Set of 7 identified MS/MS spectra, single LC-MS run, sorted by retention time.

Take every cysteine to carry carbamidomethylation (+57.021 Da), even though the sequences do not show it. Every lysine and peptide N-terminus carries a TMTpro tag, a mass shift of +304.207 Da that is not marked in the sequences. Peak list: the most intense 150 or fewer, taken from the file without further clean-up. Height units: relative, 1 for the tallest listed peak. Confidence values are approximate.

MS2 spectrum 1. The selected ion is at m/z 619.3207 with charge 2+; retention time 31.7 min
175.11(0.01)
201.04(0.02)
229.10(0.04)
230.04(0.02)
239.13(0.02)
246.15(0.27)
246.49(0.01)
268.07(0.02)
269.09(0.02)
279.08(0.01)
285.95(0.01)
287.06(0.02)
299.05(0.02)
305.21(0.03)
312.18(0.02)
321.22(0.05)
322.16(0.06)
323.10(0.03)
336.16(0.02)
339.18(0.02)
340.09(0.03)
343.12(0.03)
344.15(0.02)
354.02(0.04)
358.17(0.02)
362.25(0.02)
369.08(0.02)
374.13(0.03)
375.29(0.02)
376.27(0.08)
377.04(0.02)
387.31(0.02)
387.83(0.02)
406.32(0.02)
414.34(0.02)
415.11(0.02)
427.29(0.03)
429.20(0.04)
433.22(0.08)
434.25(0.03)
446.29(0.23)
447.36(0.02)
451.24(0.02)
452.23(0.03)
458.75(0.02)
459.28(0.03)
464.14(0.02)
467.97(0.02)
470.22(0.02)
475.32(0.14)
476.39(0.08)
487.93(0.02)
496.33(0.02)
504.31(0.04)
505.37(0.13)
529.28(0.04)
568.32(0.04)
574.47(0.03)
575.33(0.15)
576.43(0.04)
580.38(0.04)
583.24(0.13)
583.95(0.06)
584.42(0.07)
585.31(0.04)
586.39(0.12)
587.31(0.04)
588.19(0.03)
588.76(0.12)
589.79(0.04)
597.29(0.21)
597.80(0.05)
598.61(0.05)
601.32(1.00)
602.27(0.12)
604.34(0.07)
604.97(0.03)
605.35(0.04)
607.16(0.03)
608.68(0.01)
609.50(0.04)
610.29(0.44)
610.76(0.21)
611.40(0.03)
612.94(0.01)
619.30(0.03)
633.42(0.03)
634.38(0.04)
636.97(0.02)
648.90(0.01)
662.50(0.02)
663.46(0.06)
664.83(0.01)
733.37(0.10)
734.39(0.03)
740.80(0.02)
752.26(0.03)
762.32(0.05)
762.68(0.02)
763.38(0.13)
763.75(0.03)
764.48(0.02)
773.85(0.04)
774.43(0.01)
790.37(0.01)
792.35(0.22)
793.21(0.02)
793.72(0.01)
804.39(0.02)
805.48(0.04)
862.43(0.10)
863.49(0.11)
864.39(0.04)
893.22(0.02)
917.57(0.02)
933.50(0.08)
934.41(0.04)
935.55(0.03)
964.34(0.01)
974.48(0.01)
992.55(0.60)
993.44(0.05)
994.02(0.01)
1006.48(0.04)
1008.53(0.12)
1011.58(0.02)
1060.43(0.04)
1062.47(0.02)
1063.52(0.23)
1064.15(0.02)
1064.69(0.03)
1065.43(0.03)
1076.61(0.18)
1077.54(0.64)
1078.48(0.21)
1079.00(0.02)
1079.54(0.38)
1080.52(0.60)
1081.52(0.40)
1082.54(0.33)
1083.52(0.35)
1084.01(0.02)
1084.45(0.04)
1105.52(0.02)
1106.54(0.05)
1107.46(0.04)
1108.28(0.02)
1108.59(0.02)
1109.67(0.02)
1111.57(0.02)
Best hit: AEASEAEAR (confidence 99%)
Fragment matches: 246.15 = y_2 | 375.29 = y_3 | 446.29 = y_4 | 575.33 = y_5 | 733.37 = y_7 | 862.43 = y_8 | 376.27 = b_1 | 505.37 = b_2 | 663.46 = b_4 | 792.35 = b_5 | 863.49 = b_6 | 992.55 = b_7 | 1063.52 = b_8 | 610.29 = prec-18(2+) | 447.36 = y_4 13C | 734.39 = y_7 13C | 793.21 = b_5 13C | 864.39 = b_6 13C | 993.44 = b_7 13C

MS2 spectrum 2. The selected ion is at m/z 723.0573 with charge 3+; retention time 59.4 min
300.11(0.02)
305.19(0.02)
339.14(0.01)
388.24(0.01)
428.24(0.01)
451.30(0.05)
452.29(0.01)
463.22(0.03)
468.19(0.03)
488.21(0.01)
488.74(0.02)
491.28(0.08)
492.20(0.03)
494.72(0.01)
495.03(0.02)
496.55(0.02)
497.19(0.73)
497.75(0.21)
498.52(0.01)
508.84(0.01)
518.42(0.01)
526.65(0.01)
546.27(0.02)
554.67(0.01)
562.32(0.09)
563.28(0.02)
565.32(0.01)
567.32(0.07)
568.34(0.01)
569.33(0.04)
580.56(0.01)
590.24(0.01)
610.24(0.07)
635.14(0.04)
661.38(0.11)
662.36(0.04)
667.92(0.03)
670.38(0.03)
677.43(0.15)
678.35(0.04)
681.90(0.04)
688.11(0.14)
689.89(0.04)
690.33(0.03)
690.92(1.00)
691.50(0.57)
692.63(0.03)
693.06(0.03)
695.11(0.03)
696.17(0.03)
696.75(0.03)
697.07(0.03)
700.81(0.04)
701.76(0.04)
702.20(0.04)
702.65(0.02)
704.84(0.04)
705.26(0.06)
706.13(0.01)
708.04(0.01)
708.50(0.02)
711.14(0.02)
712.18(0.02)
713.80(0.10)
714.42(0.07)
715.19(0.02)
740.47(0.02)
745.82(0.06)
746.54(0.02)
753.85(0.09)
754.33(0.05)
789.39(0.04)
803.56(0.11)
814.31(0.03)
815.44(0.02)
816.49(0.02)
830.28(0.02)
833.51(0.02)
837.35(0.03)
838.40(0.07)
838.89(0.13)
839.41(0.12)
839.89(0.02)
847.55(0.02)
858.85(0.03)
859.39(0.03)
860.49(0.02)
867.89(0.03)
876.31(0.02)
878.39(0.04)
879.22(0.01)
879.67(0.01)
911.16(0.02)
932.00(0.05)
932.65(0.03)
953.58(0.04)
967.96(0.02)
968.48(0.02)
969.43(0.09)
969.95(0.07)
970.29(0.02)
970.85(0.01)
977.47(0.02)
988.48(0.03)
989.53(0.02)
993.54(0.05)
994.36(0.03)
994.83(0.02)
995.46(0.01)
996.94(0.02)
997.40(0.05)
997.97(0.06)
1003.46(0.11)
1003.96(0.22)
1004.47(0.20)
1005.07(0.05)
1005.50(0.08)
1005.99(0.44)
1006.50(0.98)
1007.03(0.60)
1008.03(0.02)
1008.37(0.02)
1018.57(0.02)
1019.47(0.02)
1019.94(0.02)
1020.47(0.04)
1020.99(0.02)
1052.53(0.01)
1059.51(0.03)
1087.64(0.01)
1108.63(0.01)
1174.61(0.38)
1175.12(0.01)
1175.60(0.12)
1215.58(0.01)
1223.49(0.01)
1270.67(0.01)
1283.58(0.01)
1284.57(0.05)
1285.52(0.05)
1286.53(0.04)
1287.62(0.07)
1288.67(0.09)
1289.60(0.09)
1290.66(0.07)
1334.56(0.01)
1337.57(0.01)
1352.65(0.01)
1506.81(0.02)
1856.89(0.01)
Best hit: WAVGAAQADCRPEK (confidence 99%)
Fragment matches: 451.30 = y_1 | 677.43 = y_3 | 993.54 = y_5 | 689.89 = y_9(2+) | 753.85 = y_11(2+) | 803.56 = y_12(2+) | 838.89 = y_13(2+) | 491.28 = b_1 | 562.32 = b_2 | 661.38 = b_3 | 789.39 = b_5 | 988.48 = b_7 | 1059.51 = b_8 | 1174.61 = b_9 | 667.92 = b_10(2+) | 816.49 = y_4-17 | 1289.60 = y_8-18 | 463.22 = a_1 | 497.19 = y_5(2+) or y_11-18(3+) | 452.29 = y_1 13C | 492.20 = b_1 13C | 662.36 = b_3 13C | 678.35 = y_3 13C | 989.53 = b_7 13C | 994.36 = y_5 13C

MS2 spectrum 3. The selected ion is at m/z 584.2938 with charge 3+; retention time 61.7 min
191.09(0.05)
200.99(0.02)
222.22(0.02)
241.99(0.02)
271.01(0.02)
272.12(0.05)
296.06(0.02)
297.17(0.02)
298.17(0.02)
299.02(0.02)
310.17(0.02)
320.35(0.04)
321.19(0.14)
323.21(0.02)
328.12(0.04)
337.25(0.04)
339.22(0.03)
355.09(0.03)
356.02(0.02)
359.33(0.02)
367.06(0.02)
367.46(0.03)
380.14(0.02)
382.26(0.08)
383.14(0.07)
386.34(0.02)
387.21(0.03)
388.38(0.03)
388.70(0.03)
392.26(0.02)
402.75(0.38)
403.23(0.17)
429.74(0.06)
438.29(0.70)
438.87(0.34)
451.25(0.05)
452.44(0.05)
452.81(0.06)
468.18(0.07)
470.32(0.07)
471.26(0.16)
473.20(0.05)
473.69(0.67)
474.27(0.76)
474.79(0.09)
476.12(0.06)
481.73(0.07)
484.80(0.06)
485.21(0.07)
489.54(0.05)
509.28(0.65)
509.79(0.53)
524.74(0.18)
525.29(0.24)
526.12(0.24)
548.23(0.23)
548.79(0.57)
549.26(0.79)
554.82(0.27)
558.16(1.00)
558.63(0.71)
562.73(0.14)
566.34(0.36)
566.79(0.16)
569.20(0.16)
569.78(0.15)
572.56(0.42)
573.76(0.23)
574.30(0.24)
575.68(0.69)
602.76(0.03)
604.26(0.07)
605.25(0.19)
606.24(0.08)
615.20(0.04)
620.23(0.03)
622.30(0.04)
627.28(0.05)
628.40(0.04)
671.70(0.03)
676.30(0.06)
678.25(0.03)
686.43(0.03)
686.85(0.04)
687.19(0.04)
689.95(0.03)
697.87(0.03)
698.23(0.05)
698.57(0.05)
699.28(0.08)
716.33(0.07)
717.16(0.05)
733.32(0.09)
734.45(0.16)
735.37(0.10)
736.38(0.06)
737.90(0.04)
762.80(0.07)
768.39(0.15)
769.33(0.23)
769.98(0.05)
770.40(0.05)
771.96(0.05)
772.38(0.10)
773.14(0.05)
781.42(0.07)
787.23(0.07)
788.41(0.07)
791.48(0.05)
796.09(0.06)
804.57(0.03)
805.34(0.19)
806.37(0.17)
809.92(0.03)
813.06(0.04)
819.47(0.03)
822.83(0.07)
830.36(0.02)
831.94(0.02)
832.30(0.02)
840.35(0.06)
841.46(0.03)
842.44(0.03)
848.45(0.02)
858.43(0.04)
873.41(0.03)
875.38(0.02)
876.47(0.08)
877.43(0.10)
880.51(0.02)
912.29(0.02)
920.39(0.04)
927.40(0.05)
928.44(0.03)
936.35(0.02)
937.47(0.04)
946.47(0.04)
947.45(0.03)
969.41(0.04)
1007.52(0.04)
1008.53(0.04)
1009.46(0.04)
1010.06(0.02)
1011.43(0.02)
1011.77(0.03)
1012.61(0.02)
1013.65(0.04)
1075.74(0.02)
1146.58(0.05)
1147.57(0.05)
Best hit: DLAEAAAAEPETSTA (confidence 90%)
Fragment matches: 191.09 = y_2 | 605.25 = y_6 | 734.45 = y_7 | 805.34 = y_8 | 876.47 = y_9 | 1147.57 = y_12 | 733.32 = b_4 | 804.57 = b_5 | 946.47 = b_7 | 473.69 = b_7(2+) | 509.28 = b_8(2+) | 1146.58 = b_9 | 606.24 = y_6 13C

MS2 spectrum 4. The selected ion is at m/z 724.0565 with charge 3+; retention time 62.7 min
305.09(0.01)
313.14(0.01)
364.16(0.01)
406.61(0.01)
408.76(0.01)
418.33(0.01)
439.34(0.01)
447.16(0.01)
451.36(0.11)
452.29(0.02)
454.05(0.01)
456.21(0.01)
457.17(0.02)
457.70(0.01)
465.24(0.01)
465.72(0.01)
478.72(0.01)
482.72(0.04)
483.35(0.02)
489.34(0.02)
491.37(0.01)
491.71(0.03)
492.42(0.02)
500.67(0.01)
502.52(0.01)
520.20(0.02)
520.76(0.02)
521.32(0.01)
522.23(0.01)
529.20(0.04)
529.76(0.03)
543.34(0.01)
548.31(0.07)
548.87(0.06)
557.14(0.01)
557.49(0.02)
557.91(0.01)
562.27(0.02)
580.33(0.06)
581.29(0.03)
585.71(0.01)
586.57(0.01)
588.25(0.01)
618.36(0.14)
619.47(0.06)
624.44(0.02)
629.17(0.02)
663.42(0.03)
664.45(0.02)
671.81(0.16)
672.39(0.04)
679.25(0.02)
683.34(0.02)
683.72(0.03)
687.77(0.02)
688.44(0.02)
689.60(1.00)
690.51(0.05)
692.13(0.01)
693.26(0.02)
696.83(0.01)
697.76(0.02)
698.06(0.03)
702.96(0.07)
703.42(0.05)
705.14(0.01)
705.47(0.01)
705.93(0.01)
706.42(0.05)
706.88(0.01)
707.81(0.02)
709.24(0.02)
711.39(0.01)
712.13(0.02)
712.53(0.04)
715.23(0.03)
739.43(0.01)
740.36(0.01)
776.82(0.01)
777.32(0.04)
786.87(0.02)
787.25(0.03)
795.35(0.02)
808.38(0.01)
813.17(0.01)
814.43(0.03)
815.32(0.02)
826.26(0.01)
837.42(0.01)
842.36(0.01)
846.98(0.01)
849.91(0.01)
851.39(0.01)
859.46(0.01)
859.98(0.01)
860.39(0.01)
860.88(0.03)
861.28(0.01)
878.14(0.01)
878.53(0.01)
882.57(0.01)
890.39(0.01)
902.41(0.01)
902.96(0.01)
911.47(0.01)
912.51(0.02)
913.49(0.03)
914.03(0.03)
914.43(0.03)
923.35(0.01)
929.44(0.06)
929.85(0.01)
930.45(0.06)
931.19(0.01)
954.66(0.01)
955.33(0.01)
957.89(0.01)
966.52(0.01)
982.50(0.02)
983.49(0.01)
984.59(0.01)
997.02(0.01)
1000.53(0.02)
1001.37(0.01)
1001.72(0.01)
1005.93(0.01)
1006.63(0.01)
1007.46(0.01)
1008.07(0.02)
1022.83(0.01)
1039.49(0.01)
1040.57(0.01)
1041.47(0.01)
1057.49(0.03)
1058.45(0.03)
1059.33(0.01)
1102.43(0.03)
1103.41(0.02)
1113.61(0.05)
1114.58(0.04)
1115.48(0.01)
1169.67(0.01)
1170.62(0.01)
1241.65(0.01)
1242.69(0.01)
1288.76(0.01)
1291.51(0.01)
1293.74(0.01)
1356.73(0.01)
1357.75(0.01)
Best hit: AIEPPTSIQDSM[Oxidation]EK (confidence 99%)
Fragment matches: 451.36 = y_1 | 580.33 = y_2 | 814.43 = y_4 | 929.44 = y_5 | 1057.49 = y_6 | 529.20 = y_6(2+) | 489.34 = b_2 | 618.36 = b_3 | 913.49 = b_6 | 1000.53 = b_7 | 1113.61 = b_8 | 562.27 = y_2-18 | 671.81 = y_9-17(2+) | 548.31 = b_8-18(2+) | 452.29 = y_1 13C | 581.29 = y_2 13C | 619.47 = b_3 13C | 815.32 = y_4 13C | 1001.37 = b_7 13C | 1058.45 = y_6 13C

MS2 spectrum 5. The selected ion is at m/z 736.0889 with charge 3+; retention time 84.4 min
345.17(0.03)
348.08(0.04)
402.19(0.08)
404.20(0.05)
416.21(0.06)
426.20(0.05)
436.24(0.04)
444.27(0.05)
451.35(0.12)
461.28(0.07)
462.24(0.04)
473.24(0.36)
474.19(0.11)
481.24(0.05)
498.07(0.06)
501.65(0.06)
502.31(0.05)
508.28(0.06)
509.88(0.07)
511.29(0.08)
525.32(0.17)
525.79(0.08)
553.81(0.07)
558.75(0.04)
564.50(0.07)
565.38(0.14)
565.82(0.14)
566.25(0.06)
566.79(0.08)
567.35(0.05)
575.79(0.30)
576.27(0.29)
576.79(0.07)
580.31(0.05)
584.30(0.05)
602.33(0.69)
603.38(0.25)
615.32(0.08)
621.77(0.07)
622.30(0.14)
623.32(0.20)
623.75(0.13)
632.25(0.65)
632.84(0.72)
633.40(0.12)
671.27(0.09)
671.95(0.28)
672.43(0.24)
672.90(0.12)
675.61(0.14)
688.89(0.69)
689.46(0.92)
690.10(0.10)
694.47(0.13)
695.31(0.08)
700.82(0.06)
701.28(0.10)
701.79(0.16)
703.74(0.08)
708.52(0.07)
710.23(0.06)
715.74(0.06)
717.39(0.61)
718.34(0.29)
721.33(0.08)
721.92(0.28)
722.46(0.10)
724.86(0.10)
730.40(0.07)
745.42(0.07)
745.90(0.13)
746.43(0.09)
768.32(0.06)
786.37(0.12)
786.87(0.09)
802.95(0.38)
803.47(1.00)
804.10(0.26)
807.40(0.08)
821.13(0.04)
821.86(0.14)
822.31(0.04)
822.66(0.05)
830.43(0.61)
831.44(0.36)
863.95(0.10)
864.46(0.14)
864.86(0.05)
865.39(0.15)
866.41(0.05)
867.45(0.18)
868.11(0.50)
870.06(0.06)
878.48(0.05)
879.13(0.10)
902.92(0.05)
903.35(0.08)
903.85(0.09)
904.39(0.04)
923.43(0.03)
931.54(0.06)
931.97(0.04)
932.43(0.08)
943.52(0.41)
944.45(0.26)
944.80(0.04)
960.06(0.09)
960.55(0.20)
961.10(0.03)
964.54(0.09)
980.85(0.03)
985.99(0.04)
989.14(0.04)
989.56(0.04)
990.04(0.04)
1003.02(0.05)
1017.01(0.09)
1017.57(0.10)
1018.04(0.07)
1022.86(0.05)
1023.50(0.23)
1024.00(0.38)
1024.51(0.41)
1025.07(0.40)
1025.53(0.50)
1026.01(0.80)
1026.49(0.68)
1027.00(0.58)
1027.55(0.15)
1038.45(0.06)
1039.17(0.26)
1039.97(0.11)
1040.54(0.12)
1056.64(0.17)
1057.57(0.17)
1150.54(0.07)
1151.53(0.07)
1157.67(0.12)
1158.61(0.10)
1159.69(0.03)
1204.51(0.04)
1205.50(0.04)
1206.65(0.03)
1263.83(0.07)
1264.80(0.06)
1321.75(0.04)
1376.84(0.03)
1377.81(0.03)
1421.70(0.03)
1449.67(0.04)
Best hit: RPGAVTYTLLLDEAGGIR (confidence 99%)
Fragment matches: 345.17 = y_3 | 402.19 = y_4 | 473.24 = y_5 | 602.33 = y_6 | 717.39 = y_7 | 830.43 = y_8 | 943.52 = y_9 | 1056.64 = y_10 | 1157.67 = y_11 | 1421.70 = y_13 | 461.28 = b_1 | 615.32 = b_3 | 525.32 = b_7(2+) | 575.79 = b_8(2+) | 1263.83 = b_9 | 632.84 = b_9(2+) | 1376.84 = b_10 | 688.89 = b_10(2+) | 745.42 = b_11(2+) | 802.95 = b_12(2+) | 867.45 = b_13(2+) | 903.35 = b_14(2+) | 931.54 = b_15(2+) | 960.06 = b_16(2+) | 584.30 = y_6-18 | 623.32 = b_9-18(2+) | 474.19 = y_5 13C | 603.38 = y_6 13C | 718.34 = y_7 13C | 831.44 = y_8 13C | 944.45 = y_9 13C | 1158.61 = y_11 13C | 1264.80 = b_9 13C | 1377.81 = b_10 13C

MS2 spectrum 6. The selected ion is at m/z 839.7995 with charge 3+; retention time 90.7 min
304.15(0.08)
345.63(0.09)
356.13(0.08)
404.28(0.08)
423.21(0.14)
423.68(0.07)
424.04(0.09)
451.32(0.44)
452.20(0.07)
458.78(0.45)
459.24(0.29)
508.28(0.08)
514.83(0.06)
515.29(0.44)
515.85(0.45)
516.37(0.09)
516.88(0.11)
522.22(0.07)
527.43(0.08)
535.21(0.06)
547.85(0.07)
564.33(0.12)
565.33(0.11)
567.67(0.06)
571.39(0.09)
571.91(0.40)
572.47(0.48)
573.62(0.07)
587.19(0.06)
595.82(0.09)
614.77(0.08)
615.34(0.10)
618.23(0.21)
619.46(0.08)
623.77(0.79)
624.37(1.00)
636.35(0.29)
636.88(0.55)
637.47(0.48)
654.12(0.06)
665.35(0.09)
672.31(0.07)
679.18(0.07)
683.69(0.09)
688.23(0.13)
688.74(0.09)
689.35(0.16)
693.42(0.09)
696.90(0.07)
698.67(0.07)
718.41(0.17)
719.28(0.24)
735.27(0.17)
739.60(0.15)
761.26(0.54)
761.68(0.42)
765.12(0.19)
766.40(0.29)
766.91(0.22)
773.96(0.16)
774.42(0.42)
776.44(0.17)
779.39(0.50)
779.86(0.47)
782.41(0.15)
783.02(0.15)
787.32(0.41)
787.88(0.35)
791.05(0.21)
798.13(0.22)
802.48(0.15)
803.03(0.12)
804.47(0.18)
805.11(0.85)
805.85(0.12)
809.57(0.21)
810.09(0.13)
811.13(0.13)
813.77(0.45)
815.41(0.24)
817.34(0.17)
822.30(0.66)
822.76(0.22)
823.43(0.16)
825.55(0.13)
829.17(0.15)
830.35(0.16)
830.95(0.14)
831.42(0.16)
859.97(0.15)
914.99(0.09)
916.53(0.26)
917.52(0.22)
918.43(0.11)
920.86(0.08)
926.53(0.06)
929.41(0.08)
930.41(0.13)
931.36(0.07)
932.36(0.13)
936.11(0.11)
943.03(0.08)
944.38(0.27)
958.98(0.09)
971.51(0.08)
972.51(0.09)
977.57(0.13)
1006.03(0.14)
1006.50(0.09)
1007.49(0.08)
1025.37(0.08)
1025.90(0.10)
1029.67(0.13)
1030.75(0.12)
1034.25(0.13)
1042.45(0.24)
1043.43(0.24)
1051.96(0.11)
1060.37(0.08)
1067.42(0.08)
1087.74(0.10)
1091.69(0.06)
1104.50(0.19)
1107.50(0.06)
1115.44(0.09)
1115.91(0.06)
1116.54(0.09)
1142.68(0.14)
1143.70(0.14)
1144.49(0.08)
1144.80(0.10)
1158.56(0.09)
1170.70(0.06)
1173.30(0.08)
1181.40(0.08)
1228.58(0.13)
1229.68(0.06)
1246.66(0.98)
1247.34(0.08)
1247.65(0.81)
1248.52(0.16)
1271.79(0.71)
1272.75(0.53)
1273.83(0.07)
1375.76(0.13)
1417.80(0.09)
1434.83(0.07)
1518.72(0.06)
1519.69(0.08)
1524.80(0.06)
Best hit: AEIAVGALLEPGYGSNYGK (confidence 90%)
Fragment matches: 451.32 = y_1 | 508.28 = y_2 | 929.41 = y_6 | 1246.66 = y_9 | 623.77 = y_9(2+) | 1375.76 = y_10 | 689.35 = b_4 | 916.53 = b_7 | 1029.67 = b_8 | 1142.68 = b_9 | 571.91 = b_9(2+) | 1271.79 = b_10 | 636.88 = b_10(2+) | 1034.25 = b_18(2+) | 914.99 = y_15(2+) or b_16-18(2+) | 452.20 = y_1 13C | 1272.75 = b_10 13C

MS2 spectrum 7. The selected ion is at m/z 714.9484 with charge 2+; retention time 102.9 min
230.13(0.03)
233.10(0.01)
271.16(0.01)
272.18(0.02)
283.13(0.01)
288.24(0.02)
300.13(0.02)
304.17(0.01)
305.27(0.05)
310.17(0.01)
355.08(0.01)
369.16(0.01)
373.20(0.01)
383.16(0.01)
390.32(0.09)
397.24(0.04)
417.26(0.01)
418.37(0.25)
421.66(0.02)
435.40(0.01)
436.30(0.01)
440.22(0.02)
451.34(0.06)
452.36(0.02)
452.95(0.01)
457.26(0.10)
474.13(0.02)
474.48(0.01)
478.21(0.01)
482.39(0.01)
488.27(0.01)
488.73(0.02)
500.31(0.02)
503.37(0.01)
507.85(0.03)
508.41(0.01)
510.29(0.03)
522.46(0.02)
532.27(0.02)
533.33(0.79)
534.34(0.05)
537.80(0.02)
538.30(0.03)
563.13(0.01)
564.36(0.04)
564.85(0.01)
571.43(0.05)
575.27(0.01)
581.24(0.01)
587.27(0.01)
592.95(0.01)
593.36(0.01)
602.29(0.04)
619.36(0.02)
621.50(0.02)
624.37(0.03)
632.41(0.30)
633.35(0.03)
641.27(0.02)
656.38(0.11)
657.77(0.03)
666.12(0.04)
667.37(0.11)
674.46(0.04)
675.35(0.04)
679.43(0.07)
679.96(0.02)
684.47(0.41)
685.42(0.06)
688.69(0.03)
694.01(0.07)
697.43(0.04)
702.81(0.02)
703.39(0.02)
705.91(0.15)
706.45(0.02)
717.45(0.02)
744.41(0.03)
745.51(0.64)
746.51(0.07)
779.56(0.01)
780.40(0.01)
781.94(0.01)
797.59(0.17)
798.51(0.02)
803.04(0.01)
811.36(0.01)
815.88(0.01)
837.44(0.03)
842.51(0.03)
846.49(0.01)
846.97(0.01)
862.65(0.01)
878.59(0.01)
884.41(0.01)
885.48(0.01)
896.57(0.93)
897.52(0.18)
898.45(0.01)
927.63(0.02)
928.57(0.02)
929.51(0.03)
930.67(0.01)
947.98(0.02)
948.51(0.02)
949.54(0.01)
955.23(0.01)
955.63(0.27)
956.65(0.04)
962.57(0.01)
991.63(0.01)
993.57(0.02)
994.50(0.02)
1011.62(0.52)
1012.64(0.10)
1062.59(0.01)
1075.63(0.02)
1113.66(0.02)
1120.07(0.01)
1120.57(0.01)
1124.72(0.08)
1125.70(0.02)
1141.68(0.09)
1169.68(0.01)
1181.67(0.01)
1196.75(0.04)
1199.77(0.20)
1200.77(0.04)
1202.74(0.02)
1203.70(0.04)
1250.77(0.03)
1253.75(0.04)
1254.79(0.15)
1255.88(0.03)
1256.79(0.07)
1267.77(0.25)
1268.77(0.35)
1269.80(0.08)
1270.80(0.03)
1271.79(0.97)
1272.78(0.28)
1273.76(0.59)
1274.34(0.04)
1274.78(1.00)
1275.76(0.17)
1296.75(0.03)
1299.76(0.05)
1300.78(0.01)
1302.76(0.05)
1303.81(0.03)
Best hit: LDVIPIWLR (confidence 99%)
Fragment matches: 684.47 = y_5 | 797.59 = y_6 | 896.57 = y_7 | 1011.62 = y_8 | 418.37 = b_1 | 533.33 = b_2 | 632.41 = b_3 | 745.51 = b_4 | 842.51 = b_5 | 955.63 = b_6 | 1141.68 = b_7 | 1254.79 = b_8 | 457.26 = y_3-17 | 667.37 = y_5-17 | 390.32 = a_1 | 705.91 = prec-18(2+) | 534.34 = b_2 13C | 633.35 = b_3 13C | 685.42 = y_5 13C | 746.51 = b_4 13C | 798.51 = y_6 13C | 897.52 = y_7 13C | 956.65 = b_6 13C | 1012.64 = y_8 13C | 1255.88 = b_8 13C

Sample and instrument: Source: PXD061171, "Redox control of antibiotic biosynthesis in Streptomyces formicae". Sample: Streptomyces formicae. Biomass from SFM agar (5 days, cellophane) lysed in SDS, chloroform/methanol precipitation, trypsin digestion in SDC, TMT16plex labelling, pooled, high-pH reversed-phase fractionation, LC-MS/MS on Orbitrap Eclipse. Sample details: material: whole-cell biomass; medium: SFM agar; time: 5 days growth. The enzyme used for digestion was trypsin. The peptide ions were fragmented by CID; the mass spectrometer was Orbitrap Eclipse. Fragment tolerance: 0.5 m/z.